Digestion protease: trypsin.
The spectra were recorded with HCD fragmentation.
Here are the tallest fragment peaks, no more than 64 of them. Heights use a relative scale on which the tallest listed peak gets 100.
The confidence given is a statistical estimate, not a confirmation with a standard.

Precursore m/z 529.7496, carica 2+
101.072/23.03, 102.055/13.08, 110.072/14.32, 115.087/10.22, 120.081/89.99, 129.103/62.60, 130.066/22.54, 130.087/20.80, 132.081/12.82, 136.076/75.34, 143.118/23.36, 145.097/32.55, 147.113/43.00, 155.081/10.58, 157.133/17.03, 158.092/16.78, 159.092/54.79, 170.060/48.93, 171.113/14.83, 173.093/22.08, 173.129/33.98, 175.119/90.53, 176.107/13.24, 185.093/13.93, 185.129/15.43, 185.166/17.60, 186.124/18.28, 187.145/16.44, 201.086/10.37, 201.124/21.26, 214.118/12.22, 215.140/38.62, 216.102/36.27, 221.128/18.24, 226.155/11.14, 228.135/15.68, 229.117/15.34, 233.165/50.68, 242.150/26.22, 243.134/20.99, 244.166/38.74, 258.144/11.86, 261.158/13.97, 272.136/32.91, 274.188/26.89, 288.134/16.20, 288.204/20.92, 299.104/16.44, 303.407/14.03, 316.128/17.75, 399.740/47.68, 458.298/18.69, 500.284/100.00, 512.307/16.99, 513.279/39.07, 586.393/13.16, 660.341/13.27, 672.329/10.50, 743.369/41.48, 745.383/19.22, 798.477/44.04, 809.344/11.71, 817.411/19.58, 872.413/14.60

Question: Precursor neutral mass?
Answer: Multiplying (m/z − 1.00728) by 2 gives a neutral mass of 1057.485 Da.

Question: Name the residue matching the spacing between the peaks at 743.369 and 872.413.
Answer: The gap is 129.044, which matches glutamate (E), residue mass 129.043.

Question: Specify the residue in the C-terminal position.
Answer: It is arginine (R).

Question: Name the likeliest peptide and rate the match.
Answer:
#1 WEAGDPEVR: 99%

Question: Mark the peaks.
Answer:
Imm-E 102.055
y1-NH3 158.092
Imm-W 159.092
y1 175.119
y2 274.188
a2 288.134
b2 316.128
y4 500.284
y6 672.329
y7 743.369
y8 872.413

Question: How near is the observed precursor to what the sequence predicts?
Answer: The theoretical value, m/z 529.7487, yields a relative error of +1.7 ppm.

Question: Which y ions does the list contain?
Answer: y1, y2, y4, y6, y7 and y8.

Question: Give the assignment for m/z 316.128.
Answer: At m/z 316.128 the ion is b2, which denotes the first 2 residues (WE), charge 1+.

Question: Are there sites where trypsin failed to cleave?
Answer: No site was missed.